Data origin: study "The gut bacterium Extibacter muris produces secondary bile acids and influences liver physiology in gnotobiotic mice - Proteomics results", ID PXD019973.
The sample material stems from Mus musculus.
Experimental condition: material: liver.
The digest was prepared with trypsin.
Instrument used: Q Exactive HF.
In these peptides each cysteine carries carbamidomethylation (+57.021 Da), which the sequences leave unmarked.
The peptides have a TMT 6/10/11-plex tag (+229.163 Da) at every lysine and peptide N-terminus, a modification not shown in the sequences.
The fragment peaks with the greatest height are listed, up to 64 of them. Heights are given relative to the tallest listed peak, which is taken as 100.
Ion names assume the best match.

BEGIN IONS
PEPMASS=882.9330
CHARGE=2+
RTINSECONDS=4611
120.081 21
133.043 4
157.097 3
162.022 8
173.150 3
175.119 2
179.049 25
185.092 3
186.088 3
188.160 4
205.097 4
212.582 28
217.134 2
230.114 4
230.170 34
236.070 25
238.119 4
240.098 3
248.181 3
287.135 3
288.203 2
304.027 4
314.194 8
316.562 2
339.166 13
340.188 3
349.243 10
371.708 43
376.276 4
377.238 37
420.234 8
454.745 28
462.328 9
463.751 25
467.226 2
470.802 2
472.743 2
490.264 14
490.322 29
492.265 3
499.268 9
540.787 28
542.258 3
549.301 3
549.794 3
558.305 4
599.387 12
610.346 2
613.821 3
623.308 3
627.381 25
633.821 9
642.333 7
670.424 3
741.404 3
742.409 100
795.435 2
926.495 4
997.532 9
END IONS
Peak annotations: y1 +C = 179.049, y2 +G = 236.070, b1 +F = 377.238, b2 +L = 490.322, b3 +H = 627.381, b4 +D = 742.409, b6 +PS = 926.495, b7 +A = 997.532, b7(2+) = 499.268, b8(2+) +T = 549.794, b9(2+) +Q = 613.821, b10(2+) +G = 642.333, b7-H2O(2+) = 490.264, b8-H2O(2+) = 540.787, b10-NH3(2+) = 633.821, a1 = 349.243, a2 = 462.328, a3 = 599.387, internal VG = 157.097, internal PS = 185.092, internal QG = 186.088, internal GF = 205.097, internal TQ = 230.114, internal TQG = 287.135, internal PSATQG = 542.258, imm F = 120.081, imm C(cam) = 133.043, tag ion = 230.170
ID: FLHDPSATQGFVGC
Posterior probability: 0.99
Matched intensity: 66%
Bonds covered: 11 of 13
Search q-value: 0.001